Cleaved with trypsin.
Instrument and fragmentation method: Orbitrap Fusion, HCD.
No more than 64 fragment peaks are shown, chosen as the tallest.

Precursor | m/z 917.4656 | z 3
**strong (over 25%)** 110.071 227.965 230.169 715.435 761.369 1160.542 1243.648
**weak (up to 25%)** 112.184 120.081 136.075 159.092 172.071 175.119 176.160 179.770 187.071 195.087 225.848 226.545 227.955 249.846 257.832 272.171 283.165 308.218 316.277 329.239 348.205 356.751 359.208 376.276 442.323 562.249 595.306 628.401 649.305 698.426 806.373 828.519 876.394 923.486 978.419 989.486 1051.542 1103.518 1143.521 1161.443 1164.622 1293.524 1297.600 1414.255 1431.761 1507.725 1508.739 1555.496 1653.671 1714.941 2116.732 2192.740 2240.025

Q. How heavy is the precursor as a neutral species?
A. The expression (m/z − 1.00728) × 3 evaluates to 2749.375 Da.

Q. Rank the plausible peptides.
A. [TMT6plex]-VLWSIGENDPIHGNLDWQGQSR
Probability correct: 0.99

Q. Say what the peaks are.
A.
- imm(H), 110.071
- intact tag, 230.169
- y6, 761.369
- b4, 715.435
- y10, 1160.542
- b9, 1243.648
- b1, 329.239
- b2, 442.323
- y11, 1297.600
- y1, 175.119
- y11(2+), 649.305
- y9, 1103.518
- b5, 828.519
- b3, 628.401
- y13+i, 1508.739
- int. GE, 187.071
- y13, 1507.725
- y10-NH3, 1143.521
- y7, 876.394
- int. HG, 195.087
- imm(W), 159.092
- int. GN, 172.071
- y8, 989.486
- int. PIH, 348.205

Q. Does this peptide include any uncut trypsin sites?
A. No site was missed.